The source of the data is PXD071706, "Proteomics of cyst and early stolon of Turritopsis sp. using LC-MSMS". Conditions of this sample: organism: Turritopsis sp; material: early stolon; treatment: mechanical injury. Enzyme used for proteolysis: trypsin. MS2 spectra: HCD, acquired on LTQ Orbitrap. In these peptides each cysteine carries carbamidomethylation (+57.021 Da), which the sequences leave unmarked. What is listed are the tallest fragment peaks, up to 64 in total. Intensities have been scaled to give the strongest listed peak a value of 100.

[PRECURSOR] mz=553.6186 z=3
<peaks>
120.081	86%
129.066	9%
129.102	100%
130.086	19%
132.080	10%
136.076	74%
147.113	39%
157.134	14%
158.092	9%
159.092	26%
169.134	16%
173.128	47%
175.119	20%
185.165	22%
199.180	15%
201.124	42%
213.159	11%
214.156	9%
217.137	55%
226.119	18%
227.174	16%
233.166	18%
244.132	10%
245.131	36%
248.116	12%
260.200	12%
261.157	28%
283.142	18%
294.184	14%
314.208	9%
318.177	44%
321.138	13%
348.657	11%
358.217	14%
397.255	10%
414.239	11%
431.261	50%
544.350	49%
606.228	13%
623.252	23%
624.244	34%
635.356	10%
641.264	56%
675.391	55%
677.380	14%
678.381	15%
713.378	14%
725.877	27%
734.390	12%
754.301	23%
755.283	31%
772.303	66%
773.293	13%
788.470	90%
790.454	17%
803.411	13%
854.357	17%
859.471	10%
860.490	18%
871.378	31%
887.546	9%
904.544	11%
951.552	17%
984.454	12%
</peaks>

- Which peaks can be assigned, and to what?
  y1: 147.11
y2: 261.16
y3: 318.18
y4: 431.26
y5: 544.35
y6: 675.39
y7: 788.47
y8: 887.55
b6: 641.26
b6(2+): 321.14
b7: 772.30
b8: 871.38
b9: 984.45
y1-H2O: 129.10
y1-NH3: 130.09
y2-NH3: 244.13
y4-NH3: 414.24
b2-H2O: 248.12
b6-H2O: 623.25
b6-NH3: 624.24
b7-H2O: 754.30
b7-NH3: 755.28
b8-NH3: 854.36
internal-VI-CO: 185.17
internal-LI-CO: 199.18
internal-VI: 213.16
internal-IM-CO: 217.14
internal-LI: 227.17
internal-IM: 245.13
internal-IML: 358.22

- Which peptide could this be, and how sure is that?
  QHSSSNMVIMLIGNK [secure, 99%]

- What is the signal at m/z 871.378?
  The identity of the m/z 871.378 peak is b8: the first 8 residues (QHSSSNMV), charge 1+.

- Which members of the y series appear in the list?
  y1, y2, y3, y4, y5, y6, y7 and y8.

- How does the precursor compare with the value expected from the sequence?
  Referenced to the computed m/z of 553.6166, the error is +3.6 ppm.

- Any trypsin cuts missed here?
  No site was missed.